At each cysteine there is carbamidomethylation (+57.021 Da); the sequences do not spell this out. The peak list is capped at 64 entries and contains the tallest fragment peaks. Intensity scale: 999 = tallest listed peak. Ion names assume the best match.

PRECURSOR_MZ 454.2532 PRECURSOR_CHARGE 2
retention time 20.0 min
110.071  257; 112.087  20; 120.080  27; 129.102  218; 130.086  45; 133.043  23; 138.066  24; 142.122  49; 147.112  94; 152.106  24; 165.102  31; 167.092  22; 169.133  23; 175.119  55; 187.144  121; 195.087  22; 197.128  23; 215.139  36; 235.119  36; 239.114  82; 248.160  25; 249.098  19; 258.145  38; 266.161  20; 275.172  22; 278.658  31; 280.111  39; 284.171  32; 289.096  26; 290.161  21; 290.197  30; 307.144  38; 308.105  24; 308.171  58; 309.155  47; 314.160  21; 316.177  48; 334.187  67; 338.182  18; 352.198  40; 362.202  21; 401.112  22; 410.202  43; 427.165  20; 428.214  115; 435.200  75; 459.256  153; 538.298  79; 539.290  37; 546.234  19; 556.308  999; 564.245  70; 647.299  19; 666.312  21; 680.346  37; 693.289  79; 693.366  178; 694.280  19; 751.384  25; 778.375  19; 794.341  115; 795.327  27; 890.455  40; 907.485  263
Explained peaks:
147.112,y(1) +K
248.160,y(2) +T
362.202,y(3) +N
459.256,y(4) +P
556.308,y(5) +P
278.658,y(5)(2+)
693.366,y(6) +H
215.139,b(2) +IT
352.198,b(3) +H
129.102,y(1)-18
130.086,y(1)-17
538.298,y(5)-18
338.182,y(6)-18(2+)
197.128,b(2)-18
334.187,b(3)-18
187.144,a(2)
235.119,internal-HP
239.114,internal-TH
309.155,internal-PPN
410.202,internal-PPNT
110.071,immonium H
Best hit: ITHPPNTK, very strong
Elemental formula: C40H66N12O12
Monoisotopic mass: 906.4923 Da
Mass error: -0.5 ppm
Cleavages seen: 6 of 7
Neutral mass: 906.492 Da
Order taken from the database: I1-T2

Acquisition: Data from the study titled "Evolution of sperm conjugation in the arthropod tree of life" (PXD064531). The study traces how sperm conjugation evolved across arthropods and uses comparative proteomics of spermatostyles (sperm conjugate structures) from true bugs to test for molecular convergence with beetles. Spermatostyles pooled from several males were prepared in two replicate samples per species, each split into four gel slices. Experimental condition: organism: Cuerna striata; material: spermatostyles (pooled from several males); extract: SDS-PAGE gel slice, in-gel tryptic digest; fraction: gel slice 4. enzyme=trypsin. Spectrometer: Orbitrap Fusion Lumos.